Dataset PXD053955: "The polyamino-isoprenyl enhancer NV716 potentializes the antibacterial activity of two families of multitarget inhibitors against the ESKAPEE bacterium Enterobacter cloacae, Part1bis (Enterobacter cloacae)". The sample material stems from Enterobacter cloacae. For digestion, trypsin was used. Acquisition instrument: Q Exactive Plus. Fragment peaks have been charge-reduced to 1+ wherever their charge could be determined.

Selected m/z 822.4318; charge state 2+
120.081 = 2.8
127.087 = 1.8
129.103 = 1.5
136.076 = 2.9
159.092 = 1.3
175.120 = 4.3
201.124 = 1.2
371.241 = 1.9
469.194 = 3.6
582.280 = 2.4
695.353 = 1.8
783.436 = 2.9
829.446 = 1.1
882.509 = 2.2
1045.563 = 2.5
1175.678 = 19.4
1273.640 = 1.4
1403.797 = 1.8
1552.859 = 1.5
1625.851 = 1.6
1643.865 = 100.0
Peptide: (-17.03)-QELDLYVC(+57.02)LRPVR
Certainty: 90%
Monoisotopic mass: 1642.8501 Da
Error: -0.6 ppm
Explained intensity: 91%
Stretches of unproven order: Q1-E2, L3-D4, Y6-R10, P11-V12
Peaks accounted for: 136.076 (imm. Y); 175.120 (y(1)); 371.241 (y(3)); 469.194 (b(4)); 582.280 (b(5)); 783.436 (y(6)-NH3); 882.509 (y(7)-NH3); 1045.563 (y(8)-NH3); 1175.678 (y(9)); 1273.640 (b(10)); 1403.797 (y(11)); 1643.865 (precursor)